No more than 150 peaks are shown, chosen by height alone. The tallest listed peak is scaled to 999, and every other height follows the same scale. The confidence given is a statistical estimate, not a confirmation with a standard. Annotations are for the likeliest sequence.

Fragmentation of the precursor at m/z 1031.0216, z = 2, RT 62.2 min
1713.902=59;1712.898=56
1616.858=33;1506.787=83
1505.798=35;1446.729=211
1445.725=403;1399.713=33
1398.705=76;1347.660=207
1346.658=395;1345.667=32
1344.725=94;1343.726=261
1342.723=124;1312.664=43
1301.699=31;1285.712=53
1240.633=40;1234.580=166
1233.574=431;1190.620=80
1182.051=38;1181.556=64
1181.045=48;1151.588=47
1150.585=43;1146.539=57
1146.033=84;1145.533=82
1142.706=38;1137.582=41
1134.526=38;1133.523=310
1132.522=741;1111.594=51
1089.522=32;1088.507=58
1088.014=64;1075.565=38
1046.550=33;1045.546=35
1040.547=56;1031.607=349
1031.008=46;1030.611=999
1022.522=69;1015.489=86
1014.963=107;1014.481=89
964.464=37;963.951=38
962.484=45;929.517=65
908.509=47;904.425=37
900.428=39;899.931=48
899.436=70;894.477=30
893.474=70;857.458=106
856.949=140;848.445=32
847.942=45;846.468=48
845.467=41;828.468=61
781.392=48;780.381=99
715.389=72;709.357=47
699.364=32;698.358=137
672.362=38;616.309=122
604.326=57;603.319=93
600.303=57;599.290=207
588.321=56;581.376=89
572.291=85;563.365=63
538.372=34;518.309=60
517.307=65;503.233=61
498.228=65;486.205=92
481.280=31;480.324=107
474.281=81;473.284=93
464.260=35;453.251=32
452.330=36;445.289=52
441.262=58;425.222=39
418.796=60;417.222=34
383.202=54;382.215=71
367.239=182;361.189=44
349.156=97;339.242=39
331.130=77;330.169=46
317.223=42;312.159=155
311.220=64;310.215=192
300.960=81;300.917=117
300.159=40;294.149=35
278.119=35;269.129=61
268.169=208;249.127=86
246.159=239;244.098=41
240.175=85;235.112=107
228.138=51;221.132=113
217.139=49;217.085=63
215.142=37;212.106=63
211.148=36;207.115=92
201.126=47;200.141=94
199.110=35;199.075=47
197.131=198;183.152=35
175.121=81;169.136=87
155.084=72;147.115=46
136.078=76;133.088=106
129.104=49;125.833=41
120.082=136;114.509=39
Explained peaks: 175.121 = y1 +R, 246.159 = y2 +A, 361.189 = y3 +D, 474.281 = y4 +I, 603.319 = y5 +E, 904.425 = y7 +WD, 1132.522 = y9 +PM, 1233.574 = y10 +T, 1346.658 = y11 +L, 1445.725 = y12 +V, 1712.898 = y15 +PGI, 856.949 = y15 2+, 235.112 = b2 +AY, 349.156 = b3 +N, 503.233 = b5 +PG, 616.309 = b6 +I, 715.389 = b7 +V, 828.468 = b8 +L, 929.517 = b9 +T, 847.942 = y15-H2O 2+, 486.205 = b5-NH3, 599.290 = b6-NH3, 698.358 = b7-NH3, 207.115 = a2, 588.321 = a6, 1022.522 = parent-NH3 2+, 268.169 = internal PGI, 269.129 = internal NPG, 300.159 = internal IDA, 367.239 = internal PGIV, 382.215 = internal NPGI, 480.324 = internal PGIVL, 581.376 = internal PGIVLT, 136.078 = imm(Y), 604.326 = y5 M+1, 699.364 = b7-NH3 M+1, 848.445 = y15-H2O 2+ M+1, 1133.523 = y9 M+1, 1134.526 = y9 M+2, 1234.580 = y10 M+1, 1347.660 = y11 M+1, 1446.729 = y12 M+1, 1713.902 = y15 M+1
What it could be:
1. AYNPGIVLTPMWDEIDAR (prob. 0.99)
Mods: none | Molecular formula: C93H141N23O28S | Mass error: +12.1 ppm | Bonds covered: 13 of 17 | Measured neutral mass: 2060.029 Da | Order not fixed by the main ion series: A1-Y2, P4-G5, P10-M11, W12-D13

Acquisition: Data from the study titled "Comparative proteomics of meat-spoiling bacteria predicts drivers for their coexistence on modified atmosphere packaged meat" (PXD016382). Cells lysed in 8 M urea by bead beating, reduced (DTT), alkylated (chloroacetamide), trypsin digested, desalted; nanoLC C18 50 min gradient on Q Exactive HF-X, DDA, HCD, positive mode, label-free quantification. Conditions of this sample: material: bacterial cells; medium: meat simulation medium; time: exponential growth phase. Digestion enzyme: trypsin. Acquired on Q Exactive HF-X with HCD.